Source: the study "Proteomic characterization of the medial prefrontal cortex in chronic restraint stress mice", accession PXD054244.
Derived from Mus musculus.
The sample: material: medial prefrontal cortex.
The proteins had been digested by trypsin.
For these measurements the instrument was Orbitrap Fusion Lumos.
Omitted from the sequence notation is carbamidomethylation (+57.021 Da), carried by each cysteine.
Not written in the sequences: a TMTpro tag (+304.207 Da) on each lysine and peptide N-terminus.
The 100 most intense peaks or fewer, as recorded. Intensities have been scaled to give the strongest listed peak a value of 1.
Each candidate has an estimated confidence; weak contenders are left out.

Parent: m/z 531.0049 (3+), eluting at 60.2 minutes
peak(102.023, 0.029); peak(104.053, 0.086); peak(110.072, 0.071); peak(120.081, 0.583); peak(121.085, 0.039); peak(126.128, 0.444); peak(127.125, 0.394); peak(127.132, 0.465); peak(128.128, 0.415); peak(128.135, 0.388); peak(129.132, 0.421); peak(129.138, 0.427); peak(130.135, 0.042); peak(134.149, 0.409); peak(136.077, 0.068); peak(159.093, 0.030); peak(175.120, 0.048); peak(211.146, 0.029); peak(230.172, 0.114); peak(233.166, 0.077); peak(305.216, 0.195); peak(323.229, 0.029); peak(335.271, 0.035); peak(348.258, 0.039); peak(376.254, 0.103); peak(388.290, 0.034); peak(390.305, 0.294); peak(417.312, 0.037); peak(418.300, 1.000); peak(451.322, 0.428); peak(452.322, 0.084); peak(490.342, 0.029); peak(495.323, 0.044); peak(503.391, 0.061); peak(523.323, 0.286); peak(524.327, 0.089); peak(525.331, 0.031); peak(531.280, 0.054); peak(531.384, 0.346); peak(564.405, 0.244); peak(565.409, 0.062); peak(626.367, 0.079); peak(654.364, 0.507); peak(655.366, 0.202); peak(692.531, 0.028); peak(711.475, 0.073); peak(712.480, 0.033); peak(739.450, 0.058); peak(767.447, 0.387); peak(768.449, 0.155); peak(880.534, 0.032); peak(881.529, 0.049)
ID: AFMLLFLK (99%)
Calculated monoisotopic mass: 1589.9864 Da
Error: +4.0 ppm
Intensity explained: 75%
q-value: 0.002
Protein match: Neurobeachin (Nbea, Q9EPN1)
Protein's organism: Mus musculus
Measured neutral mass: 1589.993 Da
Residues whose order the peaks leave open: none
Peak identities: immonium M at 104.053, immonium F at 120.081, immonium F M+1 at 121.085, reporter ion at 126.128, reporter ion at 127.125, reporter ion at 127.132, reporter ion at 128.128, reporter ion at 128.135, reporter ion at 129.132, reporter ion at 129.138, reporter ion at 130.135, reporter ion at 134.149, whole tag at 305.216, a1 at 348.258, b1 at 376.254, y1 at 451.322, y1 M+1 at 452.322, a2 at 495.323, b2 at 523.323, b2 M+1 at 524.327, b2 M+2 at 525.331, y2 at 564.405, y2 M+1 at 565.409, a3 at 626.367, b3 at 654.364, b3 M+1 at 655.366, y3 at 711.475, y3 M+1 at 712.480, a4 at 739.450, b4 at 767.447, b4 M+1 at 768.449, b5 at 880.534